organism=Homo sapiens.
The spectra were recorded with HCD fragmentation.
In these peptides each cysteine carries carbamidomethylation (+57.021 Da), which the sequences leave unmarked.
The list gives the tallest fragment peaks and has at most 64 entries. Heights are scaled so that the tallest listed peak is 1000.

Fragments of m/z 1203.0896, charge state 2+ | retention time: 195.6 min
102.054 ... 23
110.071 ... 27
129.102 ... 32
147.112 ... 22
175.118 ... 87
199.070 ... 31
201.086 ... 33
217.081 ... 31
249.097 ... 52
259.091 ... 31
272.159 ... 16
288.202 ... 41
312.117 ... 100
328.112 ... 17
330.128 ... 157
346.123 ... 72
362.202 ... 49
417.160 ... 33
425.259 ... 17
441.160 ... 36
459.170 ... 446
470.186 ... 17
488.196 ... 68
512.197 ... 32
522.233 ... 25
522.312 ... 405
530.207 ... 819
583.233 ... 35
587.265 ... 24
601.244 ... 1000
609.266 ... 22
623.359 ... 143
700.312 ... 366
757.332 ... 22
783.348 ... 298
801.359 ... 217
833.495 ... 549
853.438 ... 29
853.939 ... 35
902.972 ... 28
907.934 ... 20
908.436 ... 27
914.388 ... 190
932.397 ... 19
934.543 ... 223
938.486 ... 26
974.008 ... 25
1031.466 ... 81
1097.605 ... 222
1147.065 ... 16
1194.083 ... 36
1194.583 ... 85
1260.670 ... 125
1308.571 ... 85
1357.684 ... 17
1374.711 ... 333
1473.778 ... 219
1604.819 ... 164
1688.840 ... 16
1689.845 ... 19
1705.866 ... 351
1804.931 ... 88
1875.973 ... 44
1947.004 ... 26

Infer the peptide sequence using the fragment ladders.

The precursor ion at m/z 1203.0896 carries charge 2+, so its neutral mass is 2404.165 Da.

The y series is read from the C-terminus and starts from water plus a proton (19.018):
y1 175.118: +156.100 = R
y2 288.202: +113.084 = L/I
y3 425.259: +137.057 = H
y4 522.312: +97.053 = P
y5 623.359: +101.047 = T
y7 833.495: +210.136 = maybe L/I + P; order not shown
y8 934.543: +101.048 = T
y9 1097.605: +163.062 = Y
y10 1260.670: +163.065 = Y
y11 1374.711: +114.041 = N
y12 1473.778: +99.067 = V
y13 1604.819: +131.041 = M
y14 1705.866: +101.047 = T
y15 1804.931: +99.065 = V
y16 1875.973: +71.042 = A
y17 1947.004: +71.031 = A
Intact peptide (MH+) less the final y ion: 458.17 = unidentified residues

b ladder from the N-terminus, baseline proton = 1.007:
b2 201.086: +200.079 = maybe A + E; order not shown
b3 330.128: +129.042 = E
b4 459.170: +129.042 = E
b5 530.207: +71.037 = A
b6 601.244: +71.037 = A
b7 700.312: +99.068 = V
b8 801.359: +101.047 = T
b9 932.397: +131.038 = M
b10 1031.466: +99.069 = V
b12 1308.571: +277.105 = maybe N + Y; order not shown

Partial sequence: (200.079 Da)EEAAVTMVNYYT(210.136 Da)TPHLR. Leu and Ile weigh the same, so both are written L.

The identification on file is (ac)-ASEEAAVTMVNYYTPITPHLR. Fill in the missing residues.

- (ac)-AS: calculated 200.080, observed 200.079
- PI: calculated 210.137, observed 210.136
The peptide's calculated mass is 2404.173 Da.

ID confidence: firm
Fragment matches: imm(E) = 102.054 | imm(H) = 110.071 | y1 = 175.118 | int. SE-H2O = 199.070 | b2 = 201.086 | int. SE = 217.081 | int. EE = 259.091 | int. AVT = 272.159 | y2 = 288.202 | b3-H2O = 312.117 | int. SEE-H2O = 328.112 | b3 = 330.128 | int. SEE = 346.123 | int. SEEA = 417.160 | y3 = 425.259 | b4-H2O = 441.160 | b4 = 459.170 | b5-H2O = 512.197 | y4 = 522.312 | b5 = 530.207 | b6-H2O = 583.233 | b6 = 601.244 | y5 = 623.359 | b7 = 700.312 | b8-H2O = 783.348 | b8 = 801.359 | y7 = 833.495 | y14++ = 853.438 | y14++ iso1 = 853.939 | y15++ = 902.972 | b9-H2O = 914.388 | b9 = 932.397 | y8 = 934.543 | y16++ = 938.486 | y17++ = 974.008 | b10 = 1031.466 | y9 = 1097.605 | precursor-H2O++ = 1194.083 | precursor-NH3++ = 1194.583 | y10 = 1260.670 | b12 = 1308.571 | y11-NH3 = 1357.684 | y11 = 1374.711 | y12 = 1473.778 | y13 = 1604.819 | y14-NH3 = 1688.840 | y14-NH3 iso1 = 1689.845 | y14 = 1705.866 | y15 = 1804.931 | y16 = 1875.973 | y17 = 1947.004